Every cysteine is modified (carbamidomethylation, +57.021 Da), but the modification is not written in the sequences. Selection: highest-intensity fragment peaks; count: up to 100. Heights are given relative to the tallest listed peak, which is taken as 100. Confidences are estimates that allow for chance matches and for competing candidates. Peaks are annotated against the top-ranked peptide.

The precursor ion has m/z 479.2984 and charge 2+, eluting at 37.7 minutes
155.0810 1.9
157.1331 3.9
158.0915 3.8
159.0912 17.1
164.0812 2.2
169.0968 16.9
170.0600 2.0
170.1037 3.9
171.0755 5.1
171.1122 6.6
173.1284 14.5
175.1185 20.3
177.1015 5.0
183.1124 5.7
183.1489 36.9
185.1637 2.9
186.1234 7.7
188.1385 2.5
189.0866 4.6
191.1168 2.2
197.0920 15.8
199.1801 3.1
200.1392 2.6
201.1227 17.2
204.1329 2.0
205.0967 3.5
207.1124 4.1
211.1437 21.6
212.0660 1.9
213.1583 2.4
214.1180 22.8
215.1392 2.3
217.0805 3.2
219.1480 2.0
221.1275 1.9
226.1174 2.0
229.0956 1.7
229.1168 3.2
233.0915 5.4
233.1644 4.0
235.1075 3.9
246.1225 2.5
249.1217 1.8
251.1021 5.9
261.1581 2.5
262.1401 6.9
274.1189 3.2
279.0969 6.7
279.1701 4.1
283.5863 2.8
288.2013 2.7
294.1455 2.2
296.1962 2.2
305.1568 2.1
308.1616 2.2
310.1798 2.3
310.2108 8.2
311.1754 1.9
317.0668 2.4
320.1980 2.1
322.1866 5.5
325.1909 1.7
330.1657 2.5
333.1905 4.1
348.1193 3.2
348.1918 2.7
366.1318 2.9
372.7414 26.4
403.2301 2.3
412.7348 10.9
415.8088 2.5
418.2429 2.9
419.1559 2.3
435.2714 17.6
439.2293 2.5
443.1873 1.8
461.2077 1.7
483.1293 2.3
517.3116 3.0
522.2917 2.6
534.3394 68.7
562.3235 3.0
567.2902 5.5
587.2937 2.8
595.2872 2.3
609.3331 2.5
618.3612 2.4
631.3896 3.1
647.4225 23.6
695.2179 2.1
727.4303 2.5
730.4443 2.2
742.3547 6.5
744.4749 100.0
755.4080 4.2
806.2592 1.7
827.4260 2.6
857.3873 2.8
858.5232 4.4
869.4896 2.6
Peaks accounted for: y1+ +R (175.1185), y2+ +F (322.1866), y3+ +L (435.2714), y4+ +V (534.3394), y5+ +I (647.4225), y6+ +P (744.4749), y6++ (372.7414), y7+ +N (858.5232), b2+ +VN (214.1180), y1-NH3+ (158.0915), y2-NH3+ (305.1568), y3-NH3+ (418.2429), y4-NH3+ (517.3116), b2-NH3+ (197.0920), b3-NH3+ (294.1455), a2+ (186.1234), int(PI-CO) (183.1489), int(IV-CO) (185.1637), int(PI) (211.1437), int(IV) (213.1583), int(LF-CO) (233.1644), int(LF) (261.1581), int(PIV) (310.2108)
Putative IDs:
1) VNPIVLFR, secure, 99%
Monoisotopic mass: 956.5807 Da
Precursor error: +1.6 ppm
Intensity explained: 58%
Precursor neutral mass: 956.582 Da

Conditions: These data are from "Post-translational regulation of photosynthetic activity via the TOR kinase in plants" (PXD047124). Organism: Nicotiana benthamiana. Sample conditions: material: leaf; treatment: biotin labelling; time: 30 min; extract: streptavidin enrichment of biotinylated proteins. Enzymatic digestion was performed using trypsin. The instrument was Q Exactive, and the fragmentation method was HCD.